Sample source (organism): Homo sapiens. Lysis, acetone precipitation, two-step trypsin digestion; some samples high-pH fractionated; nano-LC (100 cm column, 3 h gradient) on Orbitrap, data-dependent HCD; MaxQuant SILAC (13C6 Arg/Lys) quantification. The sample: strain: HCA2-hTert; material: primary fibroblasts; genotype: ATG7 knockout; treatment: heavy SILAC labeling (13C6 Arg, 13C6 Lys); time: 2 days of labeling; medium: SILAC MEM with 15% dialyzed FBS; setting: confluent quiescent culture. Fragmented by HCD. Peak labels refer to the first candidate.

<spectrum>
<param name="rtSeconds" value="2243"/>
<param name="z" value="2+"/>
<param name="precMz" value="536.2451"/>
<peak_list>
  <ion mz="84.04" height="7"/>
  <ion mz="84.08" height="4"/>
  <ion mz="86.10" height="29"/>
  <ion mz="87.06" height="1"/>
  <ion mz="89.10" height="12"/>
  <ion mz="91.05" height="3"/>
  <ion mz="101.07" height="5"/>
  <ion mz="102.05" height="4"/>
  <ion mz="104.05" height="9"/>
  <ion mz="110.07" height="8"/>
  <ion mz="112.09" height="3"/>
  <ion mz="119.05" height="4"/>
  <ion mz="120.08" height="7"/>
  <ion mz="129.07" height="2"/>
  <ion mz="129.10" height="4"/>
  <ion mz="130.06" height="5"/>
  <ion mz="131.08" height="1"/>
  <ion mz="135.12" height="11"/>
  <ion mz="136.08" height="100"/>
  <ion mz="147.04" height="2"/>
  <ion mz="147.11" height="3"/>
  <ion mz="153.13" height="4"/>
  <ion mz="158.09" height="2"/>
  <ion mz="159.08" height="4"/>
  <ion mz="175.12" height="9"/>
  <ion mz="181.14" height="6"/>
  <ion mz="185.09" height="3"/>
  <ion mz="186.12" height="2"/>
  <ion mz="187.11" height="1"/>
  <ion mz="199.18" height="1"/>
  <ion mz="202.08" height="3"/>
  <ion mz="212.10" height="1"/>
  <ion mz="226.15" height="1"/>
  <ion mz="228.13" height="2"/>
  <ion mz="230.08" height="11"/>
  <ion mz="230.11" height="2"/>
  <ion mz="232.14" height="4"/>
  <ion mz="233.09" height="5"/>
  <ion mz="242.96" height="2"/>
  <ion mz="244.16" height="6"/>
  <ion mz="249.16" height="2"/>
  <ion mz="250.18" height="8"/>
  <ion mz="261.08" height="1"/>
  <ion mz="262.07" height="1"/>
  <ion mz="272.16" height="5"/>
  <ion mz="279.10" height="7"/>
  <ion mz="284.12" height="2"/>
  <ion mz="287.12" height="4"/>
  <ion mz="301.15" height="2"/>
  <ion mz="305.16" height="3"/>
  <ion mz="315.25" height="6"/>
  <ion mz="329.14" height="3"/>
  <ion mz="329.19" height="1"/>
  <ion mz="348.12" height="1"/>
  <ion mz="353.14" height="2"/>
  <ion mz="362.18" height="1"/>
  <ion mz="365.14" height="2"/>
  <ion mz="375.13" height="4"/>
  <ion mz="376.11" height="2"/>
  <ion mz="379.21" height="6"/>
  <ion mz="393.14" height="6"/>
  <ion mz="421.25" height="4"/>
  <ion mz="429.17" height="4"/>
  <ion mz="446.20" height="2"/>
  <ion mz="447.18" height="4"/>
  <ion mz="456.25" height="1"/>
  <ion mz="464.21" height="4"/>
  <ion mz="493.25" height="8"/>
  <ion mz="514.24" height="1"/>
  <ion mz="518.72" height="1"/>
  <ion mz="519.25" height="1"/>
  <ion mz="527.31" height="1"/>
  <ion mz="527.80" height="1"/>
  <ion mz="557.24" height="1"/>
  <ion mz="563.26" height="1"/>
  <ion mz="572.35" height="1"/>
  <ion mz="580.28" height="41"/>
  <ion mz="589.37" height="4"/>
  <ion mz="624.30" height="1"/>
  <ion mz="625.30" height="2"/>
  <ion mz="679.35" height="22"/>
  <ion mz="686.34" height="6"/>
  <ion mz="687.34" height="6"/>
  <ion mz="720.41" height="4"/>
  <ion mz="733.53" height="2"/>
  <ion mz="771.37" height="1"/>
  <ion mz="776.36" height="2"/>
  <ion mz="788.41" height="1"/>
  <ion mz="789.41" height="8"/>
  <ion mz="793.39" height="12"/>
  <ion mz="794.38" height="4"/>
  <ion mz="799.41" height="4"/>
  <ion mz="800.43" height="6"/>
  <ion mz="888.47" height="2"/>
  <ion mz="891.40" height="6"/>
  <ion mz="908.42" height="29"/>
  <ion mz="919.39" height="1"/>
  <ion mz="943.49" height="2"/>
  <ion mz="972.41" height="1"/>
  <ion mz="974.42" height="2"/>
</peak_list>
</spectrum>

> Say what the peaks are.
Imm-N = 87.06 | Imm-R-17 = 112.09 | Imm-F = 120.08 | Imm-Y = 136.08 | y1-17 = 158.09 | y1 = 175.12 | int. VS = 187.11 | int. SN = 202.08 | int. N[Deamidated]N = 230.08 | y2 = 232.14 | b2-18 = 261.08 | b2-17 = 262.07 | b2 = 279.10 | int. NVS = 301.15 | int. N[Deamidated]NV = 329.14 | y3-17 = 362.18 | a3 = 365.14 | b3-18 = 375.13 | b3-17 = 376.11 | y3 = 379.21 | b3 = 393.14 | y8-17^2 = 446.20 | y4 = 493.25 | y5-17 = 563.26 | y5 = 580.28 | y6 = 679.35 | y7-17 = 776.36 | y7 = 793.39 | y8-17 = 891.40 | y8 = 908.42

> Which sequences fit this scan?
YN[Deamidated]NVSNFGR [0.99]

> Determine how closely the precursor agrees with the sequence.
Calculation gives m/z 536.2463, hence an error of -2.3 ppm.

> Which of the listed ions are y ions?
y1, y2, y3, y4, y5, y6, y7 and y8.

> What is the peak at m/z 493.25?
The peak at m/z 493.25 comes from y4, that is, the last 4 residues (NFGR), charge 1+.

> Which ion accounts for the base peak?
Assignment for m/z 136.08: Imm-Y, i.e. the immonium ion of tyrosine.